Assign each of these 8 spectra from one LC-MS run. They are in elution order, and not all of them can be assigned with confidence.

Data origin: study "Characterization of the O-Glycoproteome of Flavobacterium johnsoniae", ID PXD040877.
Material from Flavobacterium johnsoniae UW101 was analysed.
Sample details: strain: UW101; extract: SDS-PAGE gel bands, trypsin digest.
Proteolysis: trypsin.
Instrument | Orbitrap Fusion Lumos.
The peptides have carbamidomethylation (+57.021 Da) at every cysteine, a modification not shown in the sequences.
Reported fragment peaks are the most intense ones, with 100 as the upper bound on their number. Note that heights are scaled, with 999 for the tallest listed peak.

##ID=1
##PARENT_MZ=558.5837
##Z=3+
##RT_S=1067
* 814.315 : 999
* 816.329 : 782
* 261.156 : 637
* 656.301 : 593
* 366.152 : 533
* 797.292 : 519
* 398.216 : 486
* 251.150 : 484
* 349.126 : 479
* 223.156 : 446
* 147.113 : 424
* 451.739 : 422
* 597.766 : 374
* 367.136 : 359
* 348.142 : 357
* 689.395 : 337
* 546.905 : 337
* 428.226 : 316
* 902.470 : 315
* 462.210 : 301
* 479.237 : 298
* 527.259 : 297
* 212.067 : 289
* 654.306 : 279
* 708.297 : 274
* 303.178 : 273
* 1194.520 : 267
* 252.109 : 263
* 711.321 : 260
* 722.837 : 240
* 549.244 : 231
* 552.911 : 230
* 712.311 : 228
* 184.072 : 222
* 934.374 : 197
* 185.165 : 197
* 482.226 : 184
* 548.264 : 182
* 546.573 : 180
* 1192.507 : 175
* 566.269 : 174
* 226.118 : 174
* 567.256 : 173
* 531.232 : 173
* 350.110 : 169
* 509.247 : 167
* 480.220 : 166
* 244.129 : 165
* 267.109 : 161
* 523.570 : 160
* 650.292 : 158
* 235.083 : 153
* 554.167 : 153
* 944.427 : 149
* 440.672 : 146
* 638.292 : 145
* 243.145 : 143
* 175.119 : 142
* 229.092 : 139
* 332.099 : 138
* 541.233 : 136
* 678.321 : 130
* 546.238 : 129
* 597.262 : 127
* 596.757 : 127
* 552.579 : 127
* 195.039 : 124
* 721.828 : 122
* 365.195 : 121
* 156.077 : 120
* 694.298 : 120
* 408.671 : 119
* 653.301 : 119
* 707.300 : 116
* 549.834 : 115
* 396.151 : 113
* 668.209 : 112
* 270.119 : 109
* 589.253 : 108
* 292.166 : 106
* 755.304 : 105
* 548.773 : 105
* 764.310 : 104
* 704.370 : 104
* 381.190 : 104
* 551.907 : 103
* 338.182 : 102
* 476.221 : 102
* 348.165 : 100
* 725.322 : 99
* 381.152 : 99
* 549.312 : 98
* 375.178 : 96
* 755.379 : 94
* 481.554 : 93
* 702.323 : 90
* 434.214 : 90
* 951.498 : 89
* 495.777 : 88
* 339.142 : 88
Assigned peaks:
y1 +K 147.113
y2 +N 261.156
y3 +H 398.216
y4 +E 527.259
y5 +E 656.301
y6 +C 816.329
y6^2 408.671
y7 +K 944.427
y9 +SY 1194.520
y9^2 597.766
y10^2 +I 654.306
y11^2 +H 722.837
y11^3 482.226
b3 +N(+0.98)NH 367.136
b3^2 184.072
b4 +I 480.220
b5 +S 567.256
b11^2 707.300
y2-18 243.145
y2-17 244.129
y3-17 381.190
y4-18 509.247
y5-18 638.292
y9-17^2 589.253
b2-18 212.067
b3-18 349.126
b3-17 350.110
b4-18 462.210
b5-18 549.244
b6-18 712.311
a3 339.142
prec-18^3 552.579
prec-17^3 552.911
internal HI-28 223.156
internal HI 251.150
internal NH 252.109
internal EH 267.109
internal YK 292.166
internal HIS 338.182
internal NHI 365.195
internal EHN 381.152
internal EEH 396.151
Call: N(+0.98)NHISYKCEEHNK [leaning] or NNHISYKCEEHNK as its M+1 isotope [doubtful] or NN(+0.98)HISYKCEEHNK [doubtful]
From protein: Allergen V5/Tpx-1 family protein (Fjoh_4541, A5FB75)

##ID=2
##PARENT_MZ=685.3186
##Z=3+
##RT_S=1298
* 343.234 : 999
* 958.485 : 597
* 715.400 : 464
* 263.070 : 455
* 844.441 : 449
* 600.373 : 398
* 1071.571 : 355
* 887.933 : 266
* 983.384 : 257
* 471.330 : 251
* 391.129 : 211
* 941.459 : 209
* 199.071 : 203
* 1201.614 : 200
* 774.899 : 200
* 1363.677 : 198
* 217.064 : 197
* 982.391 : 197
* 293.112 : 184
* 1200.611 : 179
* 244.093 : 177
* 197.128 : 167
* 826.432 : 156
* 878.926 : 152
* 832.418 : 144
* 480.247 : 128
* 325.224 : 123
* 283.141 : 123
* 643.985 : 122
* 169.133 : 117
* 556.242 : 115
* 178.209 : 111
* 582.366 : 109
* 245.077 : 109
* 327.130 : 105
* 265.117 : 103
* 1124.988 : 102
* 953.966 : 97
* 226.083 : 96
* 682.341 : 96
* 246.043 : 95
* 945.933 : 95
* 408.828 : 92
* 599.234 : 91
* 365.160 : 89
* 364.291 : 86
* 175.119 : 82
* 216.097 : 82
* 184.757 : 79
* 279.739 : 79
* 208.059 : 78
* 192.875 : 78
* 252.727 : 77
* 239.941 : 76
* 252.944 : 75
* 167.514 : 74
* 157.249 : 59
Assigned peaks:
y3 +PVK 343.234
y4 +K 471.330
y5 +E 600.373
y6 +D 715.400
y7 +E 844.441
y8 +N 958.485
y9 +L 1071.571
y10 +E 1200.611
y11 +Y 1363.677
y11^2 682.341
y13^2 +GK 774.899
y14^2 +N(+0.98) 832.418
b2 +M(+15.99)D 263.070
b3 +Q 391.129
b8 983.384
y3-18 325.224
y5-18 582.366
y7-18 826.432
y8-17 941.459
y15-17^2 887.933
b2-64 199.071
b3-64 327.130
internal PV-28 169.133
internal PV 197.128
internal DQ-28 216.097
internal DQ 244.093
internal ED 245.077
internal YE-28 265.117
internal YE 293.112
y10 13C 1201.614
Call: M(+15.99)DQN(+0.98)GKYELNEDEKPVK [confident]
Mods: oxidation on M1 and deamidation on N4 | Molecular formula: C86H136N22O34S | From protein: VWFA domain-containing protein (Fjoh_2058, A5FI82)

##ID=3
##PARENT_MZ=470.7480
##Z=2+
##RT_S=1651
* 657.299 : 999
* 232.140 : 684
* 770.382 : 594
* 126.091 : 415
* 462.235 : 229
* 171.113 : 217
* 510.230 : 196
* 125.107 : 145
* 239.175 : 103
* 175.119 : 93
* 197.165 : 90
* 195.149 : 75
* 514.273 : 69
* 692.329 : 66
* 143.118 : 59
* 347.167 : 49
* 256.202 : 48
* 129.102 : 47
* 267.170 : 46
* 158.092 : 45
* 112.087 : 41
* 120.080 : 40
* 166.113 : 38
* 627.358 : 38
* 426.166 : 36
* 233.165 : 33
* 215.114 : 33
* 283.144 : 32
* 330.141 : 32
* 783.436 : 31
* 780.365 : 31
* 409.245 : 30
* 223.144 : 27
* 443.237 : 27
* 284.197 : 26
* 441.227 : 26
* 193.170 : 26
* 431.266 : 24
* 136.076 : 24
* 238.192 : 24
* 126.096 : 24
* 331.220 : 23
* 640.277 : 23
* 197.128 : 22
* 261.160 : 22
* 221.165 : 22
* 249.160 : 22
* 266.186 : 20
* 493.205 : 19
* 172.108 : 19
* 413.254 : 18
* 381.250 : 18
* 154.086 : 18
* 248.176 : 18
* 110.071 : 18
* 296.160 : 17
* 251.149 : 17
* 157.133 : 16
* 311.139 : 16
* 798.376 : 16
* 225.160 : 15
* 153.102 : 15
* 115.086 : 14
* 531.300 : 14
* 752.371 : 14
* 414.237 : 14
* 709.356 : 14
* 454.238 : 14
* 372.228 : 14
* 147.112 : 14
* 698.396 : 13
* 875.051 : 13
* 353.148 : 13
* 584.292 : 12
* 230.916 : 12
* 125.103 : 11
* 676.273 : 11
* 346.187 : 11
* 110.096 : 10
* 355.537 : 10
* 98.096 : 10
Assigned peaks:
y1 +R 175.119
y2 +G 232.140
y3 +D 347.167
y4 +Y 510.230
y5 +F 657.299
y6 +L 770.382
b1 +(+42.01)-K 171.113
b2 +L 284.197
b3 +F 431.266
b5 +YD 709.356
y1-17 158.092
y2-17 215.114
y3-17 330.141
y4-17 493.205
y5-17 640.277
y6-18 752.371
b2-18 266.186
b2-17 267.170
b3-18 413.254
b3-17 414.237
b5-17 692.329
a1 143.118
a2 256.202
prec-17^2 462.235
internal LF-28 233.165
internal LF 261.160
internal FY-28 283.144
internal FY 311.139
internal FYD 426.166
immonium R-17 112.087
immonium F 120.080
immonium Y 136.076
Call: (+42.01)-KLFYDGR [fairly confident]
Mods: acetylation on the N-terminus | Molecular formula: C44H65N11O12 | From protein: Cytochrome-c peroxidase (Fjoh_5007, A5F9V9)

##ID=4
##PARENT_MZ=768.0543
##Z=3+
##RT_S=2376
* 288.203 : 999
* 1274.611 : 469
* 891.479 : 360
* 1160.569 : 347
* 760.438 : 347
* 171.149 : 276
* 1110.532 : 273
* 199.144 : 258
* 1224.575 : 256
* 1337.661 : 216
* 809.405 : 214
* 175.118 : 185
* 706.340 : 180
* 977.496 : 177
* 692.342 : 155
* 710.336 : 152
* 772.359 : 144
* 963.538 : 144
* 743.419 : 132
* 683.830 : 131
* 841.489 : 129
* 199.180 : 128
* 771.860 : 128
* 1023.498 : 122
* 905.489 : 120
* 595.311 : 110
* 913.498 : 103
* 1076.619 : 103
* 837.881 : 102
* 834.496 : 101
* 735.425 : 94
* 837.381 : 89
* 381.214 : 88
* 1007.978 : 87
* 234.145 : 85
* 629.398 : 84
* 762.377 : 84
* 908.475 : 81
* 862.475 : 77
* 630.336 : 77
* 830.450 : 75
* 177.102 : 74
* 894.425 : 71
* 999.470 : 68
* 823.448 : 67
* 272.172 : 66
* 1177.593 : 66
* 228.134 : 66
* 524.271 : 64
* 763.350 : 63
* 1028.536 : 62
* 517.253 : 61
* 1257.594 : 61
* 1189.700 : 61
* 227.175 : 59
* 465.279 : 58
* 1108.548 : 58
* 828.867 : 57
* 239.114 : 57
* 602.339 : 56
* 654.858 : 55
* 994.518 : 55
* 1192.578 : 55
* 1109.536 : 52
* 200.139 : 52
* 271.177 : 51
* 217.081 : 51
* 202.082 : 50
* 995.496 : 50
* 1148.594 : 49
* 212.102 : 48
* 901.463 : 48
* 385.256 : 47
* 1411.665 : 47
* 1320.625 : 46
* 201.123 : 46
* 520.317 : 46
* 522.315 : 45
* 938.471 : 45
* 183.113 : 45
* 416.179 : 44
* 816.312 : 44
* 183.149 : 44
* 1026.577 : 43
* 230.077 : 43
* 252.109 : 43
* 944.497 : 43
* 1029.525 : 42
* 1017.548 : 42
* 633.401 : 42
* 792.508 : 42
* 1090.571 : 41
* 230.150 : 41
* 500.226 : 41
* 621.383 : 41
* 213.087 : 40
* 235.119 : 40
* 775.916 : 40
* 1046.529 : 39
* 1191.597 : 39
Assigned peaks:
y1 +R 175.118
y2 +L 288.203
y5 +LID 629.398
y6 +M 760.438
y7 +M 891.479
y8 +H 1028.536
b4 517.253
b5 +I 630.336
b6 +I 743.419
b7 +S 830.450
b9 +GG 944.497
b11 +TD 1160.569
b12 +N 1274.611
b13 +H 1411.665
b13^2 706.340
b14^2 +M 771.860
b15^2 +M 837.381
b18^2 +LID 1007.978
y2-17 271.177
y18-17^2 1023.498
b4-17 500.226
b14-17^2 763.350
b15-17^2 828.867
b18-17^2 999.470
a5 602.339
prec-17^3 762.377
internal IS-18 183.113
internal II-28 199.180
internal NI-28 200.139
internal IS 201.123
internal SGG 202.082
internal TD 217.081
internal II 227.175
internal NI 228.134
internal DN 230.077
internal NH 252.109
b14^2 13C 772.359
b15^2 13C 837.881
Call: (+26.02)-RGYNIISGGTDNHMMLIDLR [leaning]

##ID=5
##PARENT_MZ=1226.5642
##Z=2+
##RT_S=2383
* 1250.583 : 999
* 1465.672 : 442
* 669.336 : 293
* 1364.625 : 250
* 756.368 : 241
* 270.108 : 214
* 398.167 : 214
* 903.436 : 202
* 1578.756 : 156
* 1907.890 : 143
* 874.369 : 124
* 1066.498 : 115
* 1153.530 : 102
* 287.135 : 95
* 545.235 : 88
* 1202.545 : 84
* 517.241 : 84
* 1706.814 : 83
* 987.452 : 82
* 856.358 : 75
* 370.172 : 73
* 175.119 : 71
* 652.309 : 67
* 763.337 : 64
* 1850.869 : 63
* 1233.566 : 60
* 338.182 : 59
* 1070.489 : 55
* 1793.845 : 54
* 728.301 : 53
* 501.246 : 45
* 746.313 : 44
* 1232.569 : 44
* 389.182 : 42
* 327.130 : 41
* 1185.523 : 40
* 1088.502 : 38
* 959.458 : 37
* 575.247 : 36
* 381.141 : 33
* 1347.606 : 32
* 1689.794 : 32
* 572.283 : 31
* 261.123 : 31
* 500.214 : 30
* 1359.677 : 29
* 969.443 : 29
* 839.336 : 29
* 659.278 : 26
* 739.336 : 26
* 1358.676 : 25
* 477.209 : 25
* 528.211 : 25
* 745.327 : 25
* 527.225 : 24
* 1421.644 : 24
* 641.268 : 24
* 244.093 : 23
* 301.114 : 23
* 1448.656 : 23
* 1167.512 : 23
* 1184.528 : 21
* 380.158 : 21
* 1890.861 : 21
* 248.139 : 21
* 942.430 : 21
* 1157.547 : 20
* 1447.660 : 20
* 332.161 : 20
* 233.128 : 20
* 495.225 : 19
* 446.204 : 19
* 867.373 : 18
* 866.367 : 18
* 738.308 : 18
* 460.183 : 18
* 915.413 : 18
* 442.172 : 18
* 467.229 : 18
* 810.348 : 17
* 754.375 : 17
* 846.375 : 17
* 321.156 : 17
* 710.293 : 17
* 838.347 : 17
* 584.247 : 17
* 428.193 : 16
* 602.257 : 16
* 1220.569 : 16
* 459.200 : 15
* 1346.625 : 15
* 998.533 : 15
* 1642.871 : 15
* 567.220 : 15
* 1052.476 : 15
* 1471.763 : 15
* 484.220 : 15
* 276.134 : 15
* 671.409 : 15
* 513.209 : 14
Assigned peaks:
y1 +R 175.119
y2 +Y 338.182
y3 +Y 501.246
y4 +A 572.283
y5 +P 669.336
y6 +S 756.368
y7 +F 903.436
y8 +Y 1066.498
y9 +S 1153.530
y10 +P 1250.583
y11 +N 1364.625
y12 +T 1465.672
y13 +I 1578.756
y14 +Q 1706.814
y15 +S 1793.845
y16 +G 1850.869
y17 +G 1907.890
b3 +PGD 270.108
b4 +Q 398.167
b5 +F 545.235
b6 +G 602.257
b7 +G 659.278
b8 +S 746.313
b9 +Q 874.369
b10 +I 987.452
b11 +T 1088.502
b12 +N 1202.545
y2-17 321.156
y3-17 484.220
y5-17 652.309
y6-17 739.336
y10-18 1232.569
y10-17 1233.566
y11-18 1346.625
y11-17 1347.606
y12-18 1447.660
y12-17 1448.656
y14-17 1689.794
y17-17 1890.861
b4-18 380.158
b4-17 381.141
b5-18 527.225
b5-17 528.211
b6-18 584.247
b7-18 641.268
b8-18 728.301
b9-18 856.358
b10-18 969.443
b11-18 1070.489
b12-18 1184.528
b12-17 1185.523
a4 370.172
a5 517.241
a9 846.375
a10 959.458
internal DQ 244.093
internal QF-28 248.139
internal QF 276.134
internal GDQ 301.114
internal FSP 332.161
internal PSYF 495.225
Call: PGDQFGGSQITNPSYFSPAYYR [confident]
Mods: none | Molecular formula: C112H154N28O35 | From protein: cellulase (Fjoh_1022, A5FL64)

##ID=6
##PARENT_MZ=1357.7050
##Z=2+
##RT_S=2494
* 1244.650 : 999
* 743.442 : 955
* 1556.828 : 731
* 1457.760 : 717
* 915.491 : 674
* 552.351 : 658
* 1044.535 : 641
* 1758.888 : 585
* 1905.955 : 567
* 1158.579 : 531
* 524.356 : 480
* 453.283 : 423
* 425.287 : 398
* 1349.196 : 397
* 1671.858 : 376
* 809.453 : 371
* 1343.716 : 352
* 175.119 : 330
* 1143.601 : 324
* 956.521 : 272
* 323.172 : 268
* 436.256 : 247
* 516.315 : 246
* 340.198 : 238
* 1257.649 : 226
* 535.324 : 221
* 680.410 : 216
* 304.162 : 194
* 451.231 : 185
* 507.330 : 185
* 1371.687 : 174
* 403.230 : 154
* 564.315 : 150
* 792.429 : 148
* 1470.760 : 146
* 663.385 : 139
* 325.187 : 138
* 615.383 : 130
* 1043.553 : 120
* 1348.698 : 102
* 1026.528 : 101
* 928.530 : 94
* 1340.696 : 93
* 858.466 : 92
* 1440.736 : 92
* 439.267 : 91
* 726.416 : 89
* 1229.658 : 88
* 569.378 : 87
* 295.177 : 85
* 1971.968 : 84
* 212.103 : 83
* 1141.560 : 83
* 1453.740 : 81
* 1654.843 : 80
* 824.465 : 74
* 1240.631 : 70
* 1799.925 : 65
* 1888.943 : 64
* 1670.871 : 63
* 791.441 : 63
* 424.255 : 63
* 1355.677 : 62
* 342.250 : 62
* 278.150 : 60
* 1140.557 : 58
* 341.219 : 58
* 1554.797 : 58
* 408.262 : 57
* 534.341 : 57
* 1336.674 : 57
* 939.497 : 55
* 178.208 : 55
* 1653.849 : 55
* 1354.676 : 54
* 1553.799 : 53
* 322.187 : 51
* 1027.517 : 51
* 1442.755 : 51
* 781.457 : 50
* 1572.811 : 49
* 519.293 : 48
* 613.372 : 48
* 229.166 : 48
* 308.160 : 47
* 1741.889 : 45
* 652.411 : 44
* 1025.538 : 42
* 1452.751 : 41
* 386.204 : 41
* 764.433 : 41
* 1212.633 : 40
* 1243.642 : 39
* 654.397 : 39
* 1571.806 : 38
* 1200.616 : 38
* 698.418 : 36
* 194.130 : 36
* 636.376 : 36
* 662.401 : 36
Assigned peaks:
y1 +R 175.119
y2 +E 304.162
y3 +V 403.230
y4 +L 516.315
y5 +V 615.383
y6 +Q 743.442
y7 +D 858.466
y8 +G 915.491
y9 +E 1044.535
y10 +V 1143.601
y11 +T 1244.650
y12 +V 1343.716
y13 +N 1457.760
y14 +V 1556.828
y15 +D 1671.858
y16 +S 1758.888
y17 +F 1905.955
b3 +(+26.02)-KGQ 340.198
b4 +L 453.283
b5 +V 552.351
b6 +Q 680.410
b7 +E 809.453
b8 +F 956.521
b9 +S 1043.553
b10 +D 1158.579
b11 +V 1257.649
b12 +N 1371.687
b13 +V 1470.760
b14 +T 1571.806
b15 +V 1670.871
b16 +E 1799.925
b18 +GD 1971.968
y3-17 386.204
y6-17 726.416
y13-17 1440.736
y15-17 1654.843
y17-17 1888.943
b2-18 194.130
b3-18 322.187
b3-17 323.172
b4-17 436.256
b5-18 534.341
b5-17 535.324
b6-18 662.401
b6-17 663.385
b7-18 791.441
b7-17 792.429
b8-17 939.497
b9-18 1025.538
b9-17 1026.528
b10-17 1141.560
b11-17 1240.631
b12-17 1354.676
b13-18 1452.751
b13-17 1453.740
b14-18 1553.799
b15-17 1653.849
a4 425.287
a5 524.356
a6 652.411
a7 781.457
a8 928.530
a11 1229.658
prec-18^2 1348.698
prec-17^2 1349.196
internal QLV 341.219
b12-17 13C 1355.677
b14-18 13C 1554.797
b14 13C 1572.811
Call: (+26.02)-KGQLVQEFSDVNVTVEGDQVLVER [fairly confident]
Mods: an acetaldehyde adduct on the N-terminus | From protein: Large ribosomal subunit protein uL6 (rplF, A5FN06)

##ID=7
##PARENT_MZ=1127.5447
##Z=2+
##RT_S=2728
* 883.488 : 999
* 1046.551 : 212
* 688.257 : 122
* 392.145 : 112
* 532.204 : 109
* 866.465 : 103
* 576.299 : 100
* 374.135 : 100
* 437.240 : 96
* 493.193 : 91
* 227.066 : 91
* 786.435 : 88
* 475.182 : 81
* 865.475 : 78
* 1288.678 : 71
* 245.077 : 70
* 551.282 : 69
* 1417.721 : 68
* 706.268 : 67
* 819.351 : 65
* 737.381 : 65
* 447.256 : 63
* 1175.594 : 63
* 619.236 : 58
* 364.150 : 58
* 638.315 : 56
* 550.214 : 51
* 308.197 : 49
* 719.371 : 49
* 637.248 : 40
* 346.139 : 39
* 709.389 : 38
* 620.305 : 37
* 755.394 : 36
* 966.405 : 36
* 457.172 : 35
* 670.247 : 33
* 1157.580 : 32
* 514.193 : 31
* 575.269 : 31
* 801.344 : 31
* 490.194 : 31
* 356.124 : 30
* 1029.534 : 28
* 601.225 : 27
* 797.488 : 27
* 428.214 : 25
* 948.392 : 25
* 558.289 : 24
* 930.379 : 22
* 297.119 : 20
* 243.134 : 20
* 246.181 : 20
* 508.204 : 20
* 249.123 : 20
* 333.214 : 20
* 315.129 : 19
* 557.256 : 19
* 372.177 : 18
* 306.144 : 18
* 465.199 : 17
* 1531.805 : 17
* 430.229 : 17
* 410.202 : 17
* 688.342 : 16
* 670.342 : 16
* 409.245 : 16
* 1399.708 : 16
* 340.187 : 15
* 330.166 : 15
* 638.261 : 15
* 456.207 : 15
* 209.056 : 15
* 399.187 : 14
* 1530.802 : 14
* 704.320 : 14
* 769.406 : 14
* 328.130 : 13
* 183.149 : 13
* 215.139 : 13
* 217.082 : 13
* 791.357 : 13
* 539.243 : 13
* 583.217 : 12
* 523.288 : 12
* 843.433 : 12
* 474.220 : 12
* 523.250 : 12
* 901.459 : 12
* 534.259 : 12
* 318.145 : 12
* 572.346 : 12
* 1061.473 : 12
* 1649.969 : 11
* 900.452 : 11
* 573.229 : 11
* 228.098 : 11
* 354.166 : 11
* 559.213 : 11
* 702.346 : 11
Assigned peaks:
y2 +VK 246.181
y3 +S 333.214
y4 +N 447.256
y5 +E 576.299
y7 +PI 786.435
y8 +P 883.488
y9 +Y 1046.551
y10 +E 1175.594
y11 +L 1288.678
y12 +E 1417.721
y13 +I 1530.802
b2 +(+42.01)-DS 245.077
b3 +F 392.145
b4 +T 493.193
b5 +G 550.214
b6 +S 637.248
b9 +SIE 966.405
y4-17 430.229
y5-18 558.289
y7-17 769.406
y8-18 865.475
y8-17 866.465
y9-17 1029.534
y10-18 1157.580
y12-18 1399.708
b2-18 227.066
b3-18 374.135
b4-18 475.182
b5-18 532.204
b6-18 619.236
b7-18 706.268
b8-18 819.351
b9-18 948.392
b10-18 1061.473
a2 217.082
a3 364.150
a4 465.199
internal IE-28 215.139
internal IE 243.134
internal FT 249.123
internal FTG 306.144
internal PPI 308.197
internal SIE 330.166
internal PIE 340.187
internal ELE-18 354.166
internal ELE 372.177
internal PPIE 437.240
internal PPIEN 551.282
internal PPIENS 638.315
y13 13C 1531.805
Call: (+42.01)-DSFTGSSIELEYPPIENSVK [fairly confident]
Mods: acetylation on the N-terminus | Molecular formula: C100H152N22O37 | From protein: Putative tail fiber protein gp53-like C-terminal domain-containing protein (Fjoh_2057, A5FI81)

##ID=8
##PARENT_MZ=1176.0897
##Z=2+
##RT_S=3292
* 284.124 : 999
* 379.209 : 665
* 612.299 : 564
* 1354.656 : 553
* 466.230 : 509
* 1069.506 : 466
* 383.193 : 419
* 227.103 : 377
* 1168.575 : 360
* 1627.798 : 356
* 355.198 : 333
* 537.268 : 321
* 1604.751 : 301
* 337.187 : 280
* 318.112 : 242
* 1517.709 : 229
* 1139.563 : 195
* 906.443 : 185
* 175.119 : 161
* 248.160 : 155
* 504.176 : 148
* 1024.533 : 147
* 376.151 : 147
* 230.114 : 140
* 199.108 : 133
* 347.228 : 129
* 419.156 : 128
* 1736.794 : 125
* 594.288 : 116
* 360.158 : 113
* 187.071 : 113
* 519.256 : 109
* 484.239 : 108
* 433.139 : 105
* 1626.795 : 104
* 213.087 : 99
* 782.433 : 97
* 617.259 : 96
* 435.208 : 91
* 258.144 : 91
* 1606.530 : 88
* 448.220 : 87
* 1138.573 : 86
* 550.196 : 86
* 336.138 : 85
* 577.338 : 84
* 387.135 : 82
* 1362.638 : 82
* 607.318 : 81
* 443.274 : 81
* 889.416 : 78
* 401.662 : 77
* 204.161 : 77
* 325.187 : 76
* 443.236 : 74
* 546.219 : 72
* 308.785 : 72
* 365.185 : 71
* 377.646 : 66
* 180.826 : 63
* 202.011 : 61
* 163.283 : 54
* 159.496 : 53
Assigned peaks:
y2 +TK 248.160
y3 +V 347.228
y5 +MV 577.338
y9 1024.533
y10 +N 1138.573
y14 1626.795
b2 +(+26.02)-EA 227.103
b3 +G 284.124
b4 +V 383.193
b5 +T 484.239
b7 +AG 612.299
b4-18 365.185
b5-18 466.230
b6-18 537.268
b7-18 594.288
a2 199.108
a4 355.198
internal TAG 230.114
internal GVT 258.144
internal GFM 336.138
internal PDY 376.151
internal GFMV 435.208
internal YING 448.220
Call: (+26.02)-EAGVTAGLPDYINGWGFMVVTK [fairly confident]
Mods: an acetaldehyde adduct on the N-terminus | From protein: RagB/SusD domain protein (Fjoh_1561, A5FJL9)